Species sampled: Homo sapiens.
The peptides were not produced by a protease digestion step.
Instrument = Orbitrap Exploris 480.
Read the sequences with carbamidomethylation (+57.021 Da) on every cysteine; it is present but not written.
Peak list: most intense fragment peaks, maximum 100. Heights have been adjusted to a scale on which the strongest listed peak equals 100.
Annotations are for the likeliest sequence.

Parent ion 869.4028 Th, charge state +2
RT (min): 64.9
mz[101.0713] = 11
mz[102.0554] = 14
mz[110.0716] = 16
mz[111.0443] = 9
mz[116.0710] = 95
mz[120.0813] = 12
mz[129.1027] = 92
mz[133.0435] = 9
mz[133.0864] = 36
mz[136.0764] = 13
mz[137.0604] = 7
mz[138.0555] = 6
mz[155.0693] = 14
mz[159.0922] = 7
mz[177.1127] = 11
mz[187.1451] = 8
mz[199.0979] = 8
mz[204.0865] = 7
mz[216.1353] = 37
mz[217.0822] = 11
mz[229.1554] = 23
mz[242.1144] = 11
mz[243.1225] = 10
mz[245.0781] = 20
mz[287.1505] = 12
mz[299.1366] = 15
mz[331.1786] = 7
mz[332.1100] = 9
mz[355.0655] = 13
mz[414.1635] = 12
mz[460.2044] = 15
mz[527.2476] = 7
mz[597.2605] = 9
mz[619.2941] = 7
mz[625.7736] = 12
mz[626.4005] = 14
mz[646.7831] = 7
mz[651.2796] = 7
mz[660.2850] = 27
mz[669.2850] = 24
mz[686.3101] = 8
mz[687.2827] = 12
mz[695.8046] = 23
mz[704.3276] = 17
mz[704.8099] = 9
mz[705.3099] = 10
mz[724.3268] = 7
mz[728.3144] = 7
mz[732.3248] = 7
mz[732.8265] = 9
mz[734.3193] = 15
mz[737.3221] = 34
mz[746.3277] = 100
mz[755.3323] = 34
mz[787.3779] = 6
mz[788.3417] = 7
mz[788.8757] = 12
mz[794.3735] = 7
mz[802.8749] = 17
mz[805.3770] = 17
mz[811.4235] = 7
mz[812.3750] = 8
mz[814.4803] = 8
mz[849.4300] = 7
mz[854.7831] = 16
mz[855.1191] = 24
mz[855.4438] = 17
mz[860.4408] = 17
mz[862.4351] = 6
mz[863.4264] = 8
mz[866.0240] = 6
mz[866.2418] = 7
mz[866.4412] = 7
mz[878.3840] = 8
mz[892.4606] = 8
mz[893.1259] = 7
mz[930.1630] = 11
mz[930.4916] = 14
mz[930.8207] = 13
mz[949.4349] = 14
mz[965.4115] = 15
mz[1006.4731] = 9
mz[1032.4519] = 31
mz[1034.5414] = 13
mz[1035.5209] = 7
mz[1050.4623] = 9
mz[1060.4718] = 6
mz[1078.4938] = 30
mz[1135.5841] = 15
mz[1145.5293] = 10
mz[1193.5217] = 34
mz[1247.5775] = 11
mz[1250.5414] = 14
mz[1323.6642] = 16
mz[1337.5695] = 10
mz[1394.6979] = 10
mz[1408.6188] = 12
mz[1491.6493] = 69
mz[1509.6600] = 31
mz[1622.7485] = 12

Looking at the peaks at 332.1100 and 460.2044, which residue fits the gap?
The observed gap, 128.0944, agrees with the residue mass of lysine (K), 128.0950.

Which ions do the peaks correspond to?
116.07 y1; 229.16 y2; 245.08 b2; 332.11 b3; 460.20 b4; 704.33 b6; 805.38 b7; 965.41 b8; 1078.49 b9; 1193.52 b10; 597.26 b10++; 1250.54 b11; 625.77 b11++; 1337.57 b12; 669.29 b12++; 1408.62 b13; 704.81 b13++; 1509.66 b14; 755.33 b14++; 1622.75 b15; 788.34 b7-NH3; 1060.47 b9-H2O; 660.29 b12-H2O++; 695.80 b13-H2O++; 1491.65 b14-H2O; 746.33 b14-H2O++; 802.87 b15-H2O++; 217.08 a2; 216.14 int(SK); 619.29 int(PFTCL); 734.32 int(PFTCLD); 102.06 imm E; 120.08 imm F; 133.04 imm C(cam); 705.31 b13++ isotope

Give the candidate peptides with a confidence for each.
1. DESKPFTCLDGSATIP [good, 90%]

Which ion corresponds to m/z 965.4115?
Identity of m/z 965.4115: b8 - the first 8 residues (DESKPFTC), charge 1+.

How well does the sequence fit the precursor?
The theoretical value, m/z 869.4036, yields a relative error of -1.0 ppm.

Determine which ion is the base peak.
The identity of the m/z 746.3277 peak is b14-H2O++: the first 14 residues (DESKPFTCLDGSAT), charge 2+ after loss of water.

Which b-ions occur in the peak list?
b2, b3, b4, b6, b7, b8, b9, b10, b11, b12, b13, b14 and b15.